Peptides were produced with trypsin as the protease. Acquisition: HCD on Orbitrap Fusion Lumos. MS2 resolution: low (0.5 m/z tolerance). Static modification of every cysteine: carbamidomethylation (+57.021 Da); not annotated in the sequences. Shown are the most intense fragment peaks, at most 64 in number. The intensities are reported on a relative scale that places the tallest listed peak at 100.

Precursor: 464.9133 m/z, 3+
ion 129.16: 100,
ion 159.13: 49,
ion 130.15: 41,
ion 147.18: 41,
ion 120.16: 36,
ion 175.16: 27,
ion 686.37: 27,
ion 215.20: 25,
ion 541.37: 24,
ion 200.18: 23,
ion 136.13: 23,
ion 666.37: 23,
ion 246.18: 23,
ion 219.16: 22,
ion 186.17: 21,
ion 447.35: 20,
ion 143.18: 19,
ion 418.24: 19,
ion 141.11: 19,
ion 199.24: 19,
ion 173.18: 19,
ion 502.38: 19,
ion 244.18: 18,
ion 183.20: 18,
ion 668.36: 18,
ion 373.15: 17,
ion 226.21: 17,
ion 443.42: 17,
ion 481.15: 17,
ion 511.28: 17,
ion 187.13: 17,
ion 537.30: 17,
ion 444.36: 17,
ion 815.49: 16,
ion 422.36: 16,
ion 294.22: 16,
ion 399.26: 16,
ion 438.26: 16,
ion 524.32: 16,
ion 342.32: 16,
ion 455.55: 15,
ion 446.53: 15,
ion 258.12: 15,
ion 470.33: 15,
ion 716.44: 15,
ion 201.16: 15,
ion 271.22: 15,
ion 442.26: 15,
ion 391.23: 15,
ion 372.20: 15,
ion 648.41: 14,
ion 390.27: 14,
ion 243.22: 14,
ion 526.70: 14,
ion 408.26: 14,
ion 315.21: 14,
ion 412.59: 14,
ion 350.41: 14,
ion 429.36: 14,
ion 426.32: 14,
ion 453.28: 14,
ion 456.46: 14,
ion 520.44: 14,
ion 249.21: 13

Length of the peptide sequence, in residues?
A total of 12 residues.

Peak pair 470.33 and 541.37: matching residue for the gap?
gap=71.04; residue=alanine (A); residue mass=71.04

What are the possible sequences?
KAQAAAWEDKFK - 99%

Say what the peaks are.
- 120.16: imm F
- 129.16: y1-18
- 147.18: y1
- 159.13: imm W
- 183.20: b2-17
- 200.18: b2
- 271.22: b6^2
- 294.22: y2
- 399.26: b4
- 422.36: y3
- 453.28: b5-17 or y7-18^2
- 470.33: b5
- 537.30: y4
- 541.37: b6
- 648.41: y5-18
- 666.37: y5

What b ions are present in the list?
b2, b4, b5 and b6.

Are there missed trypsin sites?
Yes, 2: after K1 and K10.

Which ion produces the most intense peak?
The peak at m/z 129.16 is y1-18: the last residue (K), charge 1+ after loss of water.